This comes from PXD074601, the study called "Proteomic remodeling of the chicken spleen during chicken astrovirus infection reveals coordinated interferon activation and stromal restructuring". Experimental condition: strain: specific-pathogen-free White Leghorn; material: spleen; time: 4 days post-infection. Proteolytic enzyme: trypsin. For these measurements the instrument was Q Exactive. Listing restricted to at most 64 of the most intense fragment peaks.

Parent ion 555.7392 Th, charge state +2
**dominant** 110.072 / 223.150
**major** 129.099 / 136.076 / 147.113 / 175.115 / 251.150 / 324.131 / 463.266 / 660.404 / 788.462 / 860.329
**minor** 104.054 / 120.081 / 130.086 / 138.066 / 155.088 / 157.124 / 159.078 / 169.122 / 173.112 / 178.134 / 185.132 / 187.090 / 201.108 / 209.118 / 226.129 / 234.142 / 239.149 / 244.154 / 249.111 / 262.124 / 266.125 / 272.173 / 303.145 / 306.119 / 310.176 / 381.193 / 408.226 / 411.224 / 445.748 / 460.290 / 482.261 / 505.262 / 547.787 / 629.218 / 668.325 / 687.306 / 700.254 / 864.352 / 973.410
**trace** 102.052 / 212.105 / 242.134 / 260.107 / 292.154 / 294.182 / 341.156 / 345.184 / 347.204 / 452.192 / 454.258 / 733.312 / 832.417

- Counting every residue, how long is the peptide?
  Residues: 10.

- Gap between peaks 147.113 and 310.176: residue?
  gap=163.063; residue=tyrosine (Y); residue mass=163.063

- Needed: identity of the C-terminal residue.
  The residue is lysine (K).

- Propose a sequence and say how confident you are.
  - HIGGC(mmts)DATYK (0.99)

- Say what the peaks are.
  immonium H	110.072
y1-NH3	130.086
immonium Y	136.076
y1	147.113
b2	251.150
y2	310.176
y3	411.224
y4	482.261
b6	629.218
b7	700.254
y8	860.329
y9	973.410
Looks chimeric with: DAHQSLLATR/2 at m/z 556.30, with b3 324.131, y3 347.204, b4 452.192, y4 460.290, y6 660.404, y7 788.462